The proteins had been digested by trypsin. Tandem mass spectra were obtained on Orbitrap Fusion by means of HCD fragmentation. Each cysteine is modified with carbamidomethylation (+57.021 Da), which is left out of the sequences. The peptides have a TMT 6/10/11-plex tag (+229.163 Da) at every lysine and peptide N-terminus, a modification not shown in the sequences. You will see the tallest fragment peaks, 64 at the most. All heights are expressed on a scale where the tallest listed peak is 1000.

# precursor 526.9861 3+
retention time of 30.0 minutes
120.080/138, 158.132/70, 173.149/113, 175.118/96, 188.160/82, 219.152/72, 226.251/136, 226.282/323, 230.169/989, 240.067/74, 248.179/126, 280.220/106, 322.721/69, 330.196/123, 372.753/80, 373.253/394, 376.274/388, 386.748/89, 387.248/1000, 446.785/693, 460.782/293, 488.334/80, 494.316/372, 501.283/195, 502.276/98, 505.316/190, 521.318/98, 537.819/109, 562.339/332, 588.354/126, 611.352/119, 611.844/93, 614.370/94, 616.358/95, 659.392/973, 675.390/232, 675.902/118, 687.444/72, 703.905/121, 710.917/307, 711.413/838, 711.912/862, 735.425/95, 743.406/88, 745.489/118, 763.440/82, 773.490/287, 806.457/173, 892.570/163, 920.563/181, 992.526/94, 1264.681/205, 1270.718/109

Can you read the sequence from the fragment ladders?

The precursor ion at m/z 526.9861 carries charge 3+, so its neutral mass is 1577.936 Da.

Reading the y ions from the C-terminus, with water plus a proton (19.018) as the start:
y1 376.274: +357.256 = K(+229.16)
y2 505.316: +129.042 = E
y3 562.339: +57.023 = G
y4 659.392: +97.053 = P
y5 806.457: +147.065 = F
y(n) 992.526: +186.069 = a gap that may be W, or A + D, or E + G (this step gives no order)
Final y -> MH+: 586.42 = K(+229.16) with the terminal +229.16

b ladder (N-terminus first), start = proton (1.007):
b(n) 773.490: +772.483 = a gap that may be K(+229.16) + W, after taking off the terminal +229.16 (this step gives no order)
b(n) 920.563: +147.073 = F

These steps get as far as K[gap 186.069]FPGEK, leaving the gaps open.

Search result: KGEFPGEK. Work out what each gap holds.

186.069 Da is GE, whose residues add up to 186.064.
The whole peptide comes to 1577.939 Da, against 1577.936 measured.

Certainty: very high
Assignments: F immonium = 120.080 | whole tag = 230.169 | y4++ = 330.196 | y1 = 376.274 | b3++ = 387.248 | b4++ = 460.782 | y2 = 505.316 | b6++ = 537.819 | y3 = 562.339 | y4 = 659.392 | a3 = 745.489 | b3 = 773.490 | y5 = 806.457 | b4 = 920.563 | y7 = 992.526